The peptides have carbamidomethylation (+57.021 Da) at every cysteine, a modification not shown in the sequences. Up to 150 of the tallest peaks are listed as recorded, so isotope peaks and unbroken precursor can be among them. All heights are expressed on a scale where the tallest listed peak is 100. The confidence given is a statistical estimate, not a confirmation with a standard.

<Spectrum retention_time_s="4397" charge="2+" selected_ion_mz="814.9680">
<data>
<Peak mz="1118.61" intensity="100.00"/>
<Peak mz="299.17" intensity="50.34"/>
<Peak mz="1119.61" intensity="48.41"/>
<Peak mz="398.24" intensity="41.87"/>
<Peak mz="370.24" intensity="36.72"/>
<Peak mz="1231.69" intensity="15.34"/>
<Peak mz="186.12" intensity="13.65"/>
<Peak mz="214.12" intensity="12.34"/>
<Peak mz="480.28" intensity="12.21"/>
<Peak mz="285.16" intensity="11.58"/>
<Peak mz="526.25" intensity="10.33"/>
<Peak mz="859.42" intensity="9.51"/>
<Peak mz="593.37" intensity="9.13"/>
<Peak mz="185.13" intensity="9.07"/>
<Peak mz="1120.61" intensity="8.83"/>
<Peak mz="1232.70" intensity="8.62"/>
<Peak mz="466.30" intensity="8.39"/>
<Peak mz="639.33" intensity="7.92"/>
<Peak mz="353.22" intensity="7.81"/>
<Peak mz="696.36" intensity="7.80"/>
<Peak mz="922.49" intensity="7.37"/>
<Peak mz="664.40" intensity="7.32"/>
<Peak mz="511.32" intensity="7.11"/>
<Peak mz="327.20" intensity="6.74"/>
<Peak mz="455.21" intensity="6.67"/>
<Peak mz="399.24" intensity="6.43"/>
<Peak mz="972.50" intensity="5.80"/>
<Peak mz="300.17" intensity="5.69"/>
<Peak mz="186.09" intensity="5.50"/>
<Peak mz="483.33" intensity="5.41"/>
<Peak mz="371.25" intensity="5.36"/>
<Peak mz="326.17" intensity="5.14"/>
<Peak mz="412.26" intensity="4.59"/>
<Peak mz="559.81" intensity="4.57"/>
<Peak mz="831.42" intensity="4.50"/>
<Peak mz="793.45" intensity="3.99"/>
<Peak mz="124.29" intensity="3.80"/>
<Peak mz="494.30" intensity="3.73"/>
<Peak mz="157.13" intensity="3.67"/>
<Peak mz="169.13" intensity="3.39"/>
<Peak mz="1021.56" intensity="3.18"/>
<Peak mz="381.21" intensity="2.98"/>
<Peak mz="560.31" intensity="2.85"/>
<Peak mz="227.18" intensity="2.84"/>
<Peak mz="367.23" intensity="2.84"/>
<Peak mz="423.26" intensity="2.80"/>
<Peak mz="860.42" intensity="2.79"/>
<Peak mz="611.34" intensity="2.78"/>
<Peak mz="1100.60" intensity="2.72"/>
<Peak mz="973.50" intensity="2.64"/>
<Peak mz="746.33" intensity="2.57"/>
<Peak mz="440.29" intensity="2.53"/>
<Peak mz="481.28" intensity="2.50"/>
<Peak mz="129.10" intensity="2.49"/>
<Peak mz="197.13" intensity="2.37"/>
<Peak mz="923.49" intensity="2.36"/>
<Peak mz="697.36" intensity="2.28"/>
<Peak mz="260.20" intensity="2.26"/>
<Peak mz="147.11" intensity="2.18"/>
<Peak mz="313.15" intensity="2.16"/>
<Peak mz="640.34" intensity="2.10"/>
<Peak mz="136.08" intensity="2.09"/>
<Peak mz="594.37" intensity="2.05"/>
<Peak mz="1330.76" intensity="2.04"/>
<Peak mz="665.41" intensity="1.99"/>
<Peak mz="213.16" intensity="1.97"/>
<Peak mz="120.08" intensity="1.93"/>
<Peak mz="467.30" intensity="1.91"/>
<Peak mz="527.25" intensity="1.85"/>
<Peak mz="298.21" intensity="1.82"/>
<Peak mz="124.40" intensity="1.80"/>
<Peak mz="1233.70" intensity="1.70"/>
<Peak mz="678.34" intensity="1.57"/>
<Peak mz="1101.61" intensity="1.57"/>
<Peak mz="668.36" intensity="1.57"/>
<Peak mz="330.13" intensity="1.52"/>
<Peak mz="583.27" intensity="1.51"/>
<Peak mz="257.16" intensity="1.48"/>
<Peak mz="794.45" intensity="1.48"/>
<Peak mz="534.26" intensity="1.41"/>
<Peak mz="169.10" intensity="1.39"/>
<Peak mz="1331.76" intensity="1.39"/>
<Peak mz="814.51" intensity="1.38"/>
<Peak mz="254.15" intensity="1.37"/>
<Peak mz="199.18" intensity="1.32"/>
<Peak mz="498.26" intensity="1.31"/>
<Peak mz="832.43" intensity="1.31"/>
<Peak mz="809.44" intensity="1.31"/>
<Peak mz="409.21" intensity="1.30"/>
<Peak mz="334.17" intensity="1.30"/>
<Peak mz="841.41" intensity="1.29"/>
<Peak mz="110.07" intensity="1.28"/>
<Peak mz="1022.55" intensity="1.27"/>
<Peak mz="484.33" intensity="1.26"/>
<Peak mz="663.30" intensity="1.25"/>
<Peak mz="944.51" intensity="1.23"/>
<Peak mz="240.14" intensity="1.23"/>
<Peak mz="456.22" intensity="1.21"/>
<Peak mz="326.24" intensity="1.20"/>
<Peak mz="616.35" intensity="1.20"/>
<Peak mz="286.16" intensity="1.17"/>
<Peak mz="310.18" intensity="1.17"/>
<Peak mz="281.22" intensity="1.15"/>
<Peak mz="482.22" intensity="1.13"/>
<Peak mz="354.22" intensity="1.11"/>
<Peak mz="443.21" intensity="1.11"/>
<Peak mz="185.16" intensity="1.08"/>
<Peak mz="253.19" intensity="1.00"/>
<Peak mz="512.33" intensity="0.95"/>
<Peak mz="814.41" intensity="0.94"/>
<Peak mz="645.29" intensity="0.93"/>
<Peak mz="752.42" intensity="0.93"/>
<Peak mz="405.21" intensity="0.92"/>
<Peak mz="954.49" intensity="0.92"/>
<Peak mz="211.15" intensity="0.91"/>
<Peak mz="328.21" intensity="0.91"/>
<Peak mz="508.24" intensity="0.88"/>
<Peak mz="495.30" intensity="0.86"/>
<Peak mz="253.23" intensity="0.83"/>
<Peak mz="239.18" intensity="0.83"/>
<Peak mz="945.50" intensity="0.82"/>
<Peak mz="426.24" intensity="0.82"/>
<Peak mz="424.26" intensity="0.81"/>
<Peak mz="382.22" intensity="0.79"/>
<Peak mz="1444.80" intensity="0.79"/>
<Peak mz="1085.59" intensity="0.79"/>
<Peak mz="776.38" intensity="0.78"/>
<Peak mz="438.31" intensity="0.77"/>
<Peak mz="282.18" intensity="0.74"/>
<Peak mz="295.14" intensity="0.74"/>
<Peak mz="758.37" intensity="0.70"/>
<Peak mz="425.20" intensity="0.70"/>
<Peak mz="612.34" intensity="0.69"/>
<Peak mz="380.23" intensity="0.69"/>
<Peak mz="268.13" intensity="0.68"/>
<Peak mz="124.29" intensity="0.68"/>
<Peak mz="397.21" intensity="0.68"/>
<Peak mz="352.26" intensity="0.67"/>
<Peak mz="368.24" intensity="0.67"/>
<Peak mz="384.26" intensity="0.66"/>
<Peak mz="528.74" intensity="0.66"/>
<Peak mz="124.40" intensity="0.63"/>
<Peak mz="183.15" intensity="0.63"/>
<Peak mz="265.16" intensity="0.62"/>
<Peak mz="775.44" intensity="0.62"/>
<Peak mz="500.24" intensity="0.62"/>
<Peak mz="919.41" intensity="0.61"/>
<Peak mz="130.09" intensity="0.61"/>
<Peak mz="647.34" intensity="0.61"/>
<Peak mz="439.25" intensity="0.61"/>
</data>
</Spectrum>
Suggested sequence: LANVIPVEEALGYLK (0.99)
Calculated monoisotopic mass: 1627.9185 Da; Mass error: +1.8 ppm; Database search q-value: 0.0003; Observed mass: 1627.921 Da
Labelled peaks:
147.11 → y1
260.20 → y2
423.26 → y3
480.28 → y4
593.37 → y5
664.40 → y6
793.45 → y7
922.49 → y8
1021.56 → y9
1118.61 → y10
559.81 → y10++
1231.69 → y11
616.35 → y11++
1330.76 → y12
1444.80 → y13
185.13 → b2
299.17 → b3
398.24 → b4
511.32 → b5
129.10 → y1-H2O
130.09 → y1-NH3
775.44 → y7-H2O
1100.60 → y10-H2O
380.23 → b4-H2O
381.21 → b4-NH3
494.30 → b5-NH3
157.13 → a2
370.24 → a4
483.33 → a5
169.13 → internal PV-CO
183.15 → internal IP-CO
185.16 → internal VI-CO
186.09 → internal AN
186.12 → internal NV-CO
197.13 → internal PV
211.15 → internal IP
213.16 → internal VI
214.12 → internal NV
285.16 → internal ANV
326.17 → internal PVE
327.20 → internal NVI
330.13 → internal EEA
334.17 → internal LGY
405.21 → internal ALGY
439.25 → internal IPVE
443.21 → internal EEAL
455.21 → internal PVEE
526.25 → internal PVEEA
639.33 → internal PVEEAL
136.08 → imm. Y
286.16 → internal ANV isotope
300.17 → b3 isotope
328.21 → internal NVI isotope
371.25 → a4 isotope
382.22 → b4-NH3 isotope
399.24 → b4 isotope
424.26 → y3 isotope
456.22 → internal PVEE isotope
481.28 → y4 isotope
484.33 → a5 isotope
495.30 → b5-NH3 isotope
512.33 → b5 isotope
527.25 → internal PVEEA isotope
560.31 → y10++ isotope
594.37 → y5 isotope
640.34 → internal PVEEAL isotope
665.41 → y6 isotope
794.45 → y7 isotope
923.49 → y8 isotope
1022.55 → y9 isotope
1101.61 → y10-H2O isotope
1119.61 → y10 isotope
1120.61 → y10 2nd isotope
1232.70 → y11 isotope
1233.70 → y11 2nd isotope
1331.76 → y12 isotope

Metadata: Enzyme: trypsin. Acquisition details: instrument Orbitrap Exploris 480, fragmentation HCD.